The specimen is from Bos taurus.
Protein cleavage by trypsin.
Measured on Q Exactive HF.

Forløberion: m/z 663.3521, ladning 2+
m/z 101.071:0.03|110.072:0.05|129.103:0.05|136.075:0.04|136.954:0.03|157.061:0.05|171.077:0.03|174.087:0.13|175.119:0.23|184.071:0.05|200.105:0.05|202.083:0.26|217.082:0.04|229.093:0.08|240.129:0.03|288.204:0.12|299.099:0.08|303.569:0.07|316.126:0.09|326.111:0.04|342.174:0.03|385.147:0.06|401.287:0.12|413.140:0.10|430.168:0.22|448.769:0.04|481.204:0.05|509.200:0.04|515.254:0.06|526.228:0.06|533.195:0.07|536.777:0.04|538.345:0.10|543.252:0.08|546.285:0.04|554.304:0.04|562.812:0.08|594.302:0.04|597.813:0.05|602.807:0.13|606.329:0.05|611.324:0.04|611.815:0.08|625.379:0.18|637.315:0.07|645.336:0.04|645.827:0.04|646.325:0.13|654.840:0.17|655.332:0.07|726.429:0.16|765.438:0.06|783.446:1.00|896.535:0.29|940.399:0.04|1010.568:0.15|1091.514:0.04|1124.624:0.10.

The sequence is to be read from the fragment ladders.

The uncharged mass of the precursor at m/z 663.3521 (2+) is 1324.690 Da.

Starting from water plus a proton (19.018), the y series reads from the C-terminus:
y1 175.119: +156.101 = R
y2 288.204: +113.085 = L/I
y3 401.287: +113.083 = L/I
y4 538.345: +137.058 = H
y5 625.379: +87.034 = S
y6 726.429: +101.050 = T
y7 783.446: +57.017 = G
y8 896.535: +113.089 = L/I
y9 1010.568: +114.033 = N
y10 1124.624: +114.056 = N
Intact peptide (MH+) less the final y ion: 201.07 = a gap that fits N + S (order open)

b series, N-terminal end first, starting from the mass of a proton (1.007):
b2 202.083: +201.076 = a gap that fits N + S (order open)
b3 316.126: +114.043 = N
b4 430.168: +114.042 = N
b5 543.252: +113.084 = L/I

Reading, N- to C-terminus: <201.076>NNLGTSHLLR (unresolved stretches are given as masses). I and L are not distinguished.

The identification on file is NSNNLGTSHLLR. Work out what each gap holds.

Gap 201.076 -> NS (201.075)
Its calculated mass is 1324.685 Da, and the precursor gives 1324.690.

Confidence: secure
Fragment ions: imm(H) 110.072; a2 174.087; y1 175.119; b2-H2O 184.071; b2 202.083; NN internal 229.093; y2 288.204; b3-NH3 299.099; b3 316.126; y3 401.287; b4-NH3 413.140; b4 430.168; y8++ 448.769; a5 515.254; b5-NH3 526.228; y4 538.345; b5 543.252; y10-NH3++ 554.304; y10++ 562.812; y11-NH3++ 597.813; y11++ 606.329; y5 625.379; precursor-NH3++ 654.840; y6 726.429; y7-H2O 765.438; y7 783.446; y8 896.535; y9 1010.568; y10 1124.624